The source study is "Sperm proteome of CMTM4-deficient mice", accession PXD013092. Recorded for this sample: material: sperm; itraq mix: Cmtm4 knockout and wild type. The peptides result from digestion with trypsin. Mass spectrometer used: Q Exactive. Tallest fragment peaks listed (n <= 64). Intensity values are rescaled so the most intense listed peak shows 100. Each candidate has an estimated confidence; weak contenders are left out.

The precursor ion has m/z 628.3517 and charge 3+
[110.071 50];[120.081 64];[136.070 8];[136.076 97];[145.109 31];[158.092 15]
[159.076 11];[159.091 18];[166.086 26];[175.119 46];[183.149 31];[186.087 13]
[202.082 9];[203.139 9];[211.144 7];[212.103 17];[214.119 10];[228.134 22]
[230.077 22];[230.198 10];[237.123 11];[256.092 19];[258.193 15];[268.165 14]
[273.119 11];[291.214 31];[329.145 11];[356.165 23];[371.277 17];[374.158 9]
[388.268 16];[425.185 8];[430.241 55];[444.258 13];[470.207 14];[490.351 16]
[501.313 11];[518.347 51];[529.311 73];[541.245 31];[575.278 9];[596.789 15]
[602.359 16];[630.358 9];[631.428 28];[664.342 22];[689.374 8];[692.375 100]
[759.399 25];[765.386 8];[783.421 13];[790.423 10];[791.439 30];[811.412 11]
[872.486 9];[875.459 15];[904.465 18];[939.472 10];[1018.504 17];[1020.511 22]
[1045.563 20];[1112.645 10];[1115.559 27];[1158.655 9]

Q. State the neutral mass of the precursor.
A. Evaluating 3 × (m/z − 1.00728) gives 1882.033 Da.

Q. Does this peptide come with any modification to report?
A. Yes, it bears an iTRAQ 4-plex tag on the N-terminus.

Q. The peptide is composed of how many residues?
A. Length: 14 residues.

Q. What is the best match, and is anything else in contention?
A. (itraq4)-LLFLHPNNTSLWQR
ID confidence: 99%
Not ruled out: none in contention

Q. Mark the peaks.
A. {"y1": 175.119, "y5": 689.374, "y6": 790.423, "y7": 904.465, "y8": 1018.504, "y9": 1115.559, "b1": 258.193, "b2": 371.277, "b3": 518.347, "b4": 631.428, "y1-NH3": 158.092, "a1": 230.198, "a3": 490.351, "immonium H": 110.071, "immonium F": 120.081, "immonium W": 159.091, "cleaved tag": 145.109}